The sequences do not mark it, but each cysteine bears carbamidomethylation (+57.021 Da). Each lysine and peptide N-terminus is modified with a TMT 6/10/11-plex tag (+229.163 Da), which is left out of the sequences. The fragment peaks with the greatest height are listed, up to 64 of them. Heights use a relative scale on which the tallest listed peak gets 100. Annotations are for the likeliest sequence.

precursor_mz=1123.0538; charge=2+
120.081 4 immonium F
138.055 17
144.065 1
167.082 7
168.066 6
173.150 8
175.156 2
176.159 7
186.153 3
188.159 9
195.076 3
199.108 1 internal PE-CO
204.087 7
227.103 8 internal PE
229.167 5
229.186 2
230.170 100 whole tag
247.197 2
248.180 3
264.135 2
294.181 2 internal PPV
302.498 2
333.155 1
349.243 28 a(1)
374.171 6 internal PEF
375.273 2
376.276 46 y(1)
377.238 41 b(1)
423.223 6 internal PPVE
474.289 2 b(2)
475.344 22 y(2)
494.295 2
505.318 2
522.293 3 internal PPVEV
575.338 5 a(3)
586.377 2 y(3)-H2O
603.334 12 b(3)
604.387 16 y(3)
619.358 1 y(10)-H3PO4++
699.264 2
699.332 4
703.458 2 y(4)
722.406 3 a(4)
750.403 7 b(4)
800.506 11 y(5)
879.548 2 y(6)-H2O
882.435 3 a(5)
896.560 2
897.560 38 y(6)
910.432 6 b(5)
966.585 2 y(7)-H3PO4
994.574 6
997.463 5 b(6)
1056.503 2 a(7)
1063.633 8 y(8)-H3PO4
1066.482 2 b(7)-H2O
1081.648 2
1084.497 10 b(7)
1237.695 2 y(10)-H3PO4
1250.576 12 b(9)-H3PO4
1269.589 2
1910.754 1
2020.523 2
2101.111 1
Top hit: FPEFCSSPS(ph)PPVEVK
Estimated probability: 90%
Other candidates: FPEFCSS(ph)PSPPVEVK, probability 10%
Too few site-determining ions to place the modification firmly.
Elemental formula: C94[13C]8H156N19[15N]2O31PS
Calculated monoisotopic mass: 2244.0944 Da
Precursor mass error: -0.6 ppm
Backbone bonds with an ion: 13 of 14
Residues whose order the peaks leave open: P8-S9

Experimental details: The sample material stems from Homo sapiens. Sample details: strain: MCF-7; material: cells; mixed conditions: estrogen; estrogen plus rapamycin. Data were collected on Q Exactive.